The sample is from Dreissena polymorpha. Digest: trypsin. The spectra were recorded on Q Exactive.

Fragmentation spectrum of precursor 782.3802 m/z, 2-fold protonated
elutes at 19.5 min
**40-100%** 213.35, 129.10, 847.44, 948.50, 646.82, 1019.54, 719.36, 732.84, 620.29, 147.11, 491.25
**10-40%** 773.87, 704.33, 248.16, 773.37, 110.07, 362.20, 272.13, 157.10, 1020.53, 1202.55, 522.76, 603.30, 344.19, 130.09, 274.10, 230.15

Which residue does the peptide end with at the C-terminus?
Lysine, i.e. K.

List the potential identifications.
VGDSGEATKVEENTK
ID confidence: 99%

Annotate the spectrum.
a2 129.10; y7 847.44; y8 948.50; y12^2 646.82; y9 1019.54; y6 719.36; y14^2 732.84; y5 620.29; y1 147.11; y4 491.25; precursor-17^2 773.87; y13^2 704.33; y2 248.16; precursor-18^2 773.37; y3 362.20; b3 272.13; b2 157.10; b12 1202.55; y11^2 603.30; y3-18 344.19; y1-17 130.09; int. SGE 274.10; y2-18 230.15